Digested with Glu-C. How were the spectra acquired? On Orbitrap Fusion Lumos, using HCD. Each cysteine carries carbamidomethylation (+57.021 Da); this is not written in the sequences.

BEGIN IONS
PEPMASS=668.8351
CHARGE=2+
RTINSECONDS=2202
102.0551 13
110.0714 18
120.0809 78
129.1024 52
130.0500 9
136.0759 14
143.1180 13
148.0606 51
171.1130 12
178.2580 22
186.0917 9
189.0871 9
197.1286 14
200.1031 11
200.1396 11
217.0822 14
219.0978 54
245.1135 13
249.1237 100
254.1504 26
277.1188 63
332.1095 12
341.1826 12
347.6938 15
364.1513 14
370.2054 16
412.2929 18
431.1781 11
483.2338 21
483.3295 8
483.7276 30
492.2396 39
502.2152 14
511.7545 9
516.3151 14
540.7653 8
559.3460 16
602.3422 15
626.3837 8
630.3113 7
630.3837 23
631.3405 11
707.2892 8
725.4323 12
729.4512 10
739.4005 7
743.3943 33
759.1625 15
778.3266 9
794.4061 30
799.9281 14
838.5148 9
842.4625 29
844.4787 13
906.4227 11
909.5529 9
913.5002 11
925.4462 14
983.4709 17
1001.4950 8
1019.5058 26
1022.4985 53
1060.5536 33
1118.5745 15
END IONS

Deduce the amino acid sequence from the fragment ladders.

From precursor m/z 668.8351 and charge 2+, the neutral mass comes to 1335.656 Da.

y ions: C-terminus first, starting mass water plus a proton (19.018):
y1 148.0606: +129.0428 = E
y2 219.0978: +71.0372 = A
y ion 559.3460: +340.2482 = a gap of unknown composition
y ion 630.3837: +71.0377 = A
y ion 729.4512: +99.0675 = V
y ion 844.4787: +115.0275 = D
y ion 1060.5536: +216.0749 = a gap that fits D + T, or E + S (order open)
Remainder from the last y ion to MH+: 276.11 = a gap that fits E + F (order open)

b ladder as read from the N-terminus, with a proton (1.007) as the base:
b2 277.1188: +276.1115 = a gap that fits E + F (order open)
b3 364.1513: +87.0325 = S
b ion 707.2892: +343.1379 = a gap of unknown composition
b ion 778.3266: +71.0374 = A
b ion 906.4227: +128.0961 = K
b ion 1019.5058: +113.0831 = L/I
b ion 1118.5745: +99.0687 = V
Subtracting water and the last b ion from MH+: 200.08 = a gap that fits A + E (order open)

b 364.1513 plus y 844.4787 differs from the neutral mass plus two protons by 129.04 = E

What the steps support is [gap 276.1115]SEDVAKLVAE; they leave the rest open. L stands for leucine or isoleucine, which have the same mass.

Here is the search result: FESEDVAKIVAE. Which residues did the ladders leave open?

- FE: calculated 276.111, observed 276.1115
Whole peptide: calculated 1335.656 Da, measured 1335.656.

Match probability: 99%
Peak assignments:
imm. E: 102.0551
imm. F: 120.0809
y1-H2O: 130.0500
int. VA-CO: 143.1180
y1: 148.0606
int. VA: 171.1130
int. ES-CO: 189.0871
int. AK: 200.1396
int. ES: 217.0822
y2: 219.0978
a2: 249.1237
b2: 277.1188
int. SED: 332.1095
b3: 364.1513
int. VAKI: 412.2929
int. SEDV: 431.1781
y5: 559.3460
y6: 630.3837
b6: 707.2892
y7: 729.4512
b7: 778.3266
y8: 844.4787
b8: 906.4227
b9-H2O: 1001.4950
b9: 1019.5058
y10: 1060.5536
b10: 1118.5745